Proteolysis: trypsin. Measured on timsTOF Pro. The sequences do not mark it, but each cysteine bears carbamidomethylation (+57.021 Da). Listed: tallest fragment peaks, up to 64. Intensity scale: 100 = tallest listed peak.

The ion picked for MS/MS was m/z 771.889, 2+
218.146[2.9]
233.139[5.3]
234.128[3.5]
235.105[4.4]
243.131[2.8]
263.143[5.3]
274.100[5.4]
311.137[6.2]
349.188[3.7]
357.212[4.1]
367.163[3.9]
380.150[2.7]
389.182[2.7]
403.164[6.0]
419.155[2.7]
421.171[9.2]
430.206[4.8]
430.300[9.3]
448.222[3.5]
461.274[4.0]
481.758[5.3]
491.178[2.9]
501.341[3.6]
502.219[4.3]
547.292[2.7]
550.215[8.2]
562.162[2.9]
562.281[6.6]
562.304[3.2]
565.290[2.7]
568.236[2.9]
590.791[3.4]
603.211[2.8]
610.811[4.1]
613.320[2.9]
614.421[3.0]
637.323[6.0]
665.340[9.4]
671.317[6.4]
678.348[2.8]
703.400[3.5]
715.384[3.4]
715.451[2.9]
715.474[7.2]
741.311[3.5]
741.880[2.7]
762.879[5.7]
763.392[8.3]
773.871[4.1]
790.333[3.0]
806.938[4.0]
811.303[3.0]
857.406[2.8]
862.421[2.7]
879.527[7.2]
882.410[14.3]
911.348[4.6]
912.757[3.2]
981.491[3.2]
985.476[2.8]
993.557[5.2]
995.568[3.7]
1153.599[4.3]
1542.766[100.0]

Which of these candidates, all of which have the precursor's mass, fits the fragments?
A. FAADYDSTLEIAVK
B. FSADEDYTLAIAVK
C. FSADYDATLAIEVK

B; FSADEDYTLAIAVK. A count of matched b and y ions gives 2 for A, 8 for B and 2 for C.

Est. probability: 99%
What each peak is: [(235.105, "b2+"), (403.164, "b4-H2O+"), (421.171, "b4+"), (430.300, "y4+"), (501.341, "y5+"), (550.215, "b5+"), (610.811, "y11-NH3++"), (614.421, "y6+"), (715.474, "y7+"), (762.879, "p-H2O++"), (911.348, "b8-H2O+"), (993.557, "y9+"), (1542.766, "p+")]